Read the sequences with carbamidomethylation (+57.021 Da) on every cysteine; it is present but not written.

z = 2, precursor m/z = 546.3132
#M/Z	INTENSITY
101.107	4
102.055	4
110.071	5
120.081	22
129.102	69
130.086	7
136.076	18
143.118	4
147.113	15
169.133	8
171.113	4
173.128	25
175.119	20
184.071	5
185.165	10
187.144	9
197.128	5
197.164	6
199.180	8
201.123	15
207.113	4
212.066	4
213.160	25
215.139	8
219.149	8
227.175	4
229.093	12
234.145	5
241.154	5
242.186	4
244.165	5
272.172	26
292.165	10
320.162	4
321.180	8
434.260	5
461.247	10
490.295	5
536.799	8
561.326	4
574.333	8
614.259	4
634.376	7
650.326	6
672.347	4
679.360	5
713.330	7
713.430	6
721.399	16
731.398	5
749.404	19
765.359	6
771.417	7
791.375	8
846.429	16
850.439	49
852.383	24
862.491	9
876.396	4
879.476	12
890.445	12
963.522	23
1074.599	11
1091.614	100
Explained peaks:
m/z 101.11: a1
m/z 102.06: immonium E
m/z 120.08: immonium F
m/z 175.12: y1
m/z 242.19: b2
m/z 461.25: y5
m/z 574.33: y6
m/z 721.40: y7
m/z 850.44: y8
m/z 963.52: y9
m/z 1091.61: p
Best match: KIEFITAGGR
Match confidence: 0.99
PTMs: none
Elemental formula: C49H82N14O14
Monoisotopic mass: 1090.6135 Da
Error: -1.5 ppm
Order taken from the database: T6-G9

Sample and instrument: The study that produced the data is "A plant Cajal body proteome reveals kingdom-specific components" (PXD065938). The sample comes from Nicotiana benthamiana. Conditions of this sample: material: leaf nuclear fractions and isolated Cajal bodies; extract: fluorescence-activated sorted nuclei and particles, crosslink reversed; method: label-free, Orbitrap Exploris 480, top20 HCD; pooled peak list. The peptides come from proteins digested with trypsin. Charge deconvolution was applied to those fragments whose charge was readable.